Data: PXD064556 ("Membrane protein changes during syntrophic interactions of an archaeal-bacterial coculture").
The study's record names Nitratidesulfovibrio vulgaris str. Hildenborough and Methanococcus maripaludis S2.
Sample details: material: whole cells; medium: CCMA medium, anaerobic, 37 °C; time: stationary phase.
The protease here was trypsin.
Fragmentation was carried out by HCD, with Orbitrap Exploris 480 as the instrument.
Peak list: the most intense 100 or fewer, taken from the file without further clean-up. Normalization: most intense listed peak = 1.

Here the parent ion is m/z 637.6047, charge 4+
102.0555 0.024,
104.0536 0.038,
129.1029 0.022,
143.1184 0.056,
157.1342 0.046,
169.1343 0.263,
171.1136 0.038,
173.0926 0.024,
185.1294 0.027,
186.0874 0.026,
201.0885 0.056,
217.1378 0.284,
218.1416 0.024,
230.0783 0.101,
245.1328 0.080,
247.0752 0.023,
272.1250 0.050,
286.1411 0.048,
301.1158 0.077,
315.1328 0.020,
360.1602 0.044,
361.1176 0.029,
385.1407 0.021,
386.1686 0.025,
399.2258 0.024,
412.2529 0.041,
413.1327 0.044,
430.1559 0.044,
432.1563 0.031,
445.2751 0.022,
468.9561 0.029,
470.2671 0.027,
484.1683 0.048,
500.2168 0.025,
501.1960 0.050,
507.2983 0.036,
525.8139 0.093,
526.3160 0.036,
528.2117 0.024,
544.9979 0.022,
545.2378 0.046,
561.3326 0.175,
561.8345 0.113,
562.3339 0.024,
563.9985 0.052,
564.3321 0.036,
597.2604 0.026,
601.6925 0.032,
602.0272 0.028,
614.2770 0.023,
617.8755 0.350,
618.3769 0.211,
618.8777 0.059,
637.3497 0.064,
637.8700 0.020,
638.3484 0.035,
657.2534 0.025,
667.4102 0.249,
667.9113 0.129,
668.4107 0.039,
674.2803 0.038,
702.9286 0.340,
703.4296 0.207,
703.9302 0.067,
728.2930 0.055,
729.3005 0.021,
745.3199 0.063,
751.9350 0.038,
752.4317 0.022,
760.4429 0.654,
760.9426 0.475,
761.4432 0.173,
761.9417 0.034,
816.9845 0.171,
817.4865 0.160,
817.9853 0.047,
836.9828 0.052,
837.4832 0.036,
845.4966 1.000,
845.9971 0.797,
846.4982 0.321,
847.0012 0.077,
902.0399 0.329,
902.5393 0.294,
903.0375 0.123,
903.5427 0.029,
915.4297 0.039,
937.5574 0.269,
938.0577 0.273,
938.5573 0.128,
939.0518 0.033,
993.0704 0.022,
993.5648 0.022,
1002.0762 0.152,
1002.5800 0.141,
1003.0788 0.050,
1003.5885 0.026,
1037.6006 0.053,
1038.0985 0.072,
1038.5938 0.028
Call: LMDNAEALGLDAVLAHIEVLRQR (99%)
Modifications: none
Molecular formula: C110H187N33O34S
Monoisotopic mass: 2546.3639 Da
Share of listed intensity explained: 94%
Bonds covered: 14 of 22
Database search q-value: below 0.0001
Identified fragments: 102.06 [immonium E], 104.05 [immonium M], 143.12 [int(LG-28)], 157.13 [int(AL-28)], 171.11 [int(LG)], 173.09 [int(AE-28)], 185.13 [int(AL)], 186.09 [int(NA)], 201.09 [int(AE)], 217.14 [a2], 218.14 [a2 isotope], 230.08 [int(DN)], 245.13 [b2], 247.08 [int(MD)], 272.13 [int(AEA)], 286.14 [int(GLD)], 301.12 [int(DNA)], 315.13 [int(NAE)], 360.16 [b3], 361.12 [int(MDN)], 386.17 [int(NAEA)], 399.23 [int(LGLD)], 412.25 [y10^3], 430.16 [int(DNAE)], 432.16 [int(MDNA)], 445.28 [y11^3], 468.96 [y12^3], 507.30 [y13^3], 525.81 [y8^2], 526.32 [y8^2 isotope], 528.21 [b5-17], 545.00 [y14^3], 545.24 [b5], 561.33 [y9^2], 561.83 [y9^2 isotope], 562.33 [y9^2 2nd isotope], 564.00 [y15^3], 564.33 [y15^3 isotope], 601.69 [y16^3], 602.03 [y16^3 isotope], 617.88 [y10^2], 618.38 [y10^2 isotope], 618.88 [y10^2 2nd isotope], 657.25 [b6-17], 667.41 [y11^2], 667.91 [y11^2 isotope], 668.41 [y11^2 2nd isotope], 674.28 [b6], 702.93 [y12^2], 703.43 [y12^2 isotope], 703.93 [y12^2 2nd isotope], 728.29 [b7-17], 729.30 [b7-17 isotope], 745.32 [b7], 751.94 [y13-17^2], 752.43 [y13-17^2 isotope], 760.44 [y13^2], 760.94 [y13^2 isotope], 761.44 [y13^2 2nd isotope], 761.94 [y13^2 3rd isotope], 816.98 [y14^2], 817.49 [y14^2 isotope], 817.99 [y14^2 2nd isotope], 836.98 [y15-17^2], 837.48 [y15-17^2 isotope], 845.50 [y15^2], 846.00 [y15^2 isotope], 846.50 [y15^2 2nd isotope], 847.00 [y15^2 3rd isotope], 902.04 [y16^2], 902.54 [y16^2 isotope], 903.04 [y16^2 2nd isotope], 903.54 [y16^2 3rd isotope], 915.43 [b9], 937.56 [y17^2], 938.06 [y17^2 isotope], 938.56 [y17^2 2nd isotope], 939.05 [y17^2 3rd isotope], 993.07 [y18-18^2], 993.56 [y18-18^2 isotope], 1002.08 [y18^2], 1002.58 [y18^2 isotope], 1003.08 [y18^2 2nd isotope], 1003.59 [y18^2 3rd isotope], 1037.60 [y19^2], 1038.10 [y19^2 isotope], 1038.59 [y19^2 2nd isotope]